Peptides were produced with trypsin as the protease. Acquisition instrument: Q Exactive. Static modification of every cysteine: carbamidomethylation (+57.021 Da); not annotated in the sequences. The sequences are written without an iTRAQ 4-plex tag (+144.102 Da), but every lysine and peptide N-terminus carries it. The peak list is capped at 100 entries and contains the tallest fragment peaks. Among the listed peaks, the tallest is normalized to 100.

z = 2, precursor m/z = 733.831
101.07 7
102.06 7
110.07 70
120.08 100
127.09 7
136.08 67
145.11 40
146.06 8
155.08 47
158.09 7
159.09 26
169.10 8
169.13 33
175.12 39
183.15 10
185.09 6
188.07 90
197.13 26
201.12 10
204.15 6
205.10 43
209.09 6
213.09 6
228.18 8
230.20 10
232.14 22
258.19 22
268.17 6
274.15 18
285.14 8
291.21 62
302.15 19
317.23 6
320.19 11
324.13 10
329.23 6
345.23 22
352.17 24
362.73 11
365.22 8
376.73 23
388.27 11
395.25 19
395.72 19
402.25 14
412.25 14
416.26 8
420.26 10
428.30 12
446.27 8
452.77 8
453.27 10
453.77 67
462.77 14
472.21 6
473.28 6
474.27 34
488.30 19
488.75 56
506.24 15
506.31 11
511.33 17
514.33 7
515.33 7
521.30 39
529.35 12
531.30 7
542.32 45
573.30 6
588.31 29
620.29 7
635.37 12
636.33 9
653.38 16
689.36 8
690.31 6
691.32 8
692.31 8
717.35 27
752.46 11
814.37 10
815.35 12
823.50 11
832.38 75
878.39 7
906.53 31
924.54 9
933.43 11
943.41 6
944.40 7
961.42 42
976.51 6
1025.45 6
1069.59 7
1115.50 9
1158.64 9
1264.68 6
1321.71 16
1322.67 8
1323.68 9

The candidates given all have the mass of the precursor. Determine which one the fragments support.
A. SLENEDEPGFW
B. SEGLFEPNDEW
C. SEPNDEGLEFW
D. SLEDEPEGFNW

It is A, SLENEDEPGFW.

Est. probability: 0.99
Fragment matches:
| m/z | ion |
|---|---|
| 120.08 | imm(F) |
| 832.38 | b6 |
| 205.10 | y1 |
| 961.42 | b7 |
| 145.11 | tag ion |
| 474.27 | b3 |
| 588.31 | b4 |
| 717.35 | b5 |
| 159.09 | imm(W) |
| 352.17 | y2 |
| 345.23 | b2 |
| 232.14 | b1 |
| 302.15 | PGF internal |
| 506.24 | y4 |
| 815.35 | b6-NH3 |
| 933.43 | a7 |
| 814.37 | b6-H2O |
| 1115.50 | b9 |
| 689.36 | a5 |
| 446.27 | a3 |
| 102.06 | imm(E) |
| 944.40 | b7-NH3 |
| 204.15 | a1 |
| 317.23 | a2 |
| 943.41 | b7-H2O |